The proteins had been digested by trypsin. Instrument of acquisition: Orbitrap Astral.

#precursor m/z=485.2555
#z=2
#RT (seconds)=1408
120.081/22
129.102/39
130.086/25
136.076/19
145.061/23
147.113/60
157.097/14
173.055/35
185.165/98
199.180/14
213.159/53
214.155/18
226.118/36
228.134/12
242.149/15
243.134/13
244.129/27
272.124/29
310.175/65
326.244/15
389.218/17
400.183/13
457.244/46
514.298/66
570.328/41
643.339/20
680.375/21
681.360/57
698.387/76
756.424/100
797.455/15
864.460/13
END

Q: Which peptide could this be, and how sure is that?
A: DGVQIFYK (prob. 99%)

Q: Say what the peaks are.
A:
- 120.081: immonium F
- 129.102: y1-H2O
- 130.086: y1-NH3
- 136.076: immonium Y
- 145.061: a2
- 147.113: y1
- 157.097: internal-GV
- 173.055: b2
- 214.155: internal-QI-CO
- 228.134: internal-VQ
- 242.149: internal-QI
- 244.129: a3
- 272.124: b3
- 310.175: y2
- 389.218: internal-QIF
- 400.183: b4
- 457.244: y3
- 570.328: y4
- 681.360: y5-NH3
- 698.387: y5
- 797.455: y6

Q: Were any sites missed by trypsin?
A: Zero.

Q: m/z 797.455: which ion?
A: The ion observed at m/z 797.455 is y6. It represents the last 6 residues (VQIFYK), charge 1+.

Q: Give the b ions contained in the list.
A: b2, b3 and b4.

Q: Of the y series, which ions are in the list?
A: y1, y2, y3, y4, y5 and y6.